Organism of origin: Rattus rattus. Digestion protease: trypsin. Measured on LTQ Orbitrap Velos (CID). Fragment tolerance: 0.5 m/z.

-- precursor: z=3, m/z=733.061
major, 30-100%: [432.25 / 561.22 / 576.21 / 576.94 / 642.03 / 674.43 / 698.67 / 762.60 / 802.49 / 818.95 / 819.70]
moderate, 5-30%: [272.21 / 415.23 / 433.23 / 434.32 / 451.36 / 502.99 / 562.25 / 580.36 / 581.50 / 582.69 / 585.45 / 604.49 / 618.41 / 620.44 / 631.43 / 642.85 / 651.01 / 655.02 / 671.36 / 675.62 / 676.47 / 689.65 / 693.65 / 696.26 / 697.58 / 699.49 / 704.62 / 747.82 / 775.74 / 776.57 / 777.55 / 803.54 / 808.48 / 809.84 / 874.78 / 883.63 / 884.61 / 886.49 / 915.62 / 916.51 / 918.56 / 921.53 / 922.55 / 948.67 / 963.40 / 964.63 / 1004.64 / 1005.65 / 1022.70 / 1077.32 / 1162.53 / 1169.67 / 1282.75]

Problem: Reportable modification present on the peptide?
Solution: Yes. To be listed: an iTRAQ 8-plex tag on the N-terminus, carbamidomethylation on C3 and carbamidomethylation on C14.

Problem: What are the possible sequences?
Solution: [iTRAQ8plex]-ETC[Carbamidomethyl]LITFLLAGIEC[Carbamidomethyl]PR
Estimated confidence: 99%
Not ruled out: none

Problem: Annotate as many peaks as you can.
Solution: 272.21 (y2), 415.23 (y3-NH3), 432.25 (y3), 433.23 (y3+i), 434.32 (b1), 561.22 (y4), 562.25 (y4+i), 585.45 (b7²⁺), 642.03 (b8²⁺), 674.43 (y5), 675.62 (y5+i), 689.65 (b9-H2O²⁺), 698.67 (b9²⁺), 762.60 (b11²⁺), 802.49 (y7), 803.54 (y7+i), 808.48 (b4), 818.95 (b12²⁺), 883.63 (b13²⁺), 915.62 (y8), 916.51 (y8+i), 921.53 (b5), 922.55 (b5+i), 1004.64 (b6-H2O), 1005.65 (b6-H2O+i), 1022.70 (b6), 1169.67 (b7), 1282.75 (b8)

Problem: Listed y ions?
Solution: y2, y3, y4, y5, y7 and y8.

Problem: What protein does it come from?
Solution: Staphylococcal nuclease domain-containing protein 1 (Snd1, Q66X93, Rattus norvegicus), residues 546 to 561.

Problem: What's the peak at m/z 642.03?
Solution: At m/z 642.03 the ion is b8²⁺, which denotes the first 8 residues (ETCLITFL), charge 2+.